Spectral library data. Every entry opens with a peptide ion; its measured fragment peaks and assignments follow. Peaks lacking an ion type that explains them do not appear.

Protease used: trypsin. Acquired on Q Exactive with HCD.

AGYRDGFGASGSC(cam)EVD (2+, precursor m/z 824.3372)
1. 1415.575 <42> = b14
2. 1387.567 <29> = a14
3. 1126.495 <55> = b12
4. 1108.483 <21> = b12-H2O
5. 1098.493 <30> = a12
6. 1039.461 <39> = b11
7. 1011.459 <12> = a11
8. 982.440 <46> = b10
9. 964.428 <14> = b10-H2O
10. 954.445 <22> = a10
11. 895.405 <100> = b9
12. 867.409 <57> = a9
13. 767.348 <52> = b7
14. 739.351 <30> = a7
15. 620.274 <16> = b6
16. 563.753 <15> = b12 2+
17. 563.258 <30> = b5
18. 554.745 <13> = b12-H2O 2+
19. 520.232 <18> = b11 2+
20. 511.229 <12> = b11-H2O 2+
21. 448.225 <13> = b4
22. 389.150 <21> = int. C(cam)EV
23. 377.112 <27> = int. SC(cam)E
24. 290.080 <76> = int. C(cam)E
25. 262.086 <17> = int. C(cam)E-CO
26. 248.070 <24> = int. SC(cam)
27. 233.113 <36> = y2
28. 145.061 <26> = int. SG
29. 136.076 <60> = imm Y
30. 134.045 <29> = y1
31. 133.043 <64> = imm C(cam)
32. 129.066 <15> = b2
33. 120.081 <47> = imm F
34. 102.055 <22> = imm E
35. 101.071 <14> = a2
P(correct): 0.99